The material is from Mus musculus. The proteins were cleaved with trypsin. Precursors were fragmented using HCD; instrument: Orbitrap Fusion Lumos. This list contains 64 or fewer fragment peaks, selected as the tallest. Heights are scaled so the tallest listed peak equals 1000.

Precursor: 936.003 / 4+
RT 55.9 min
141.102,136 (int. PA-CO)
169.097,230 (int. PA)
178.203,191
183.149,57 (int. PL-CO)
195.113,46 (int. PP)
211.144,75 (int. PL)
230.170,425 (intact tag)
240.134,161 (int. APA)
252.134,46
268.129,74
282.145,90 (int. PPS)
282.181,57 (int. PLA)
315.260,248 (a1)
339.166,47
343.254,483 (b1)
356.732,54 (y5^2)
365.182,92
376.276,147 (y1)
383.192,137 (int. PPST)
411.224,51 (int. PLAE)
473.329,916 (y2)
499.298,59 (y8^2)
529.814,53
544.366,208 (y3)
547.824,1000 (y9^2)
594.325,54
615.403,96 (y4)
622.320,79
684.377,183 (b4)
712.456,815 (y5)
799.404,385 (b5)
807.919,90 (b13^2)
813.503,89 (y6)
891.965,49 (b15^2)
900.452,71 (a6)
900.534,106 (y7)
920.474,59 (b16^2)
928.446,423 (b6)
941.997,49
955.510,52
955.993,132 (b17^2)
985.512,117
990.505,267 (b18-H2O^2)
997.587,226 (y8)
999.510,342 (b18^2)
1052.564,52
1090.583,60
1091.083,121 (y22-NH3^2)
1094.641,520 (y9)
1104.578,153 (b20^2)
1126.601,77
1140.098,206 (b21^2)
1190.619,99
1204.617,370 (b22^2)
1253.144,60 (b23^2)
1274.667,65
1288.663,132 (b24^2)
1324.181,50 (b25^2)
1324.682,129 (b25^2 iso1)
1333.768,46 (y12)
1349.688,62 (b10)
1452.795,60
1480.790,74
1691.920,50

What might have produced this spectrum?
- (+229.16)-LPEDDEPPARPPAPAGASPLAEPAAPPSTPAAPK(+229.16): confident

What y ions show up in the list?
y1, y2, y3, y4, y5, y6, y7, y8, y9 and y12.

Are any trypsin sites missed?
The peptide contains none.

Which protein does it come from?
Reticulon-4 (Rtn4, Q99P72), residues 128 to 161.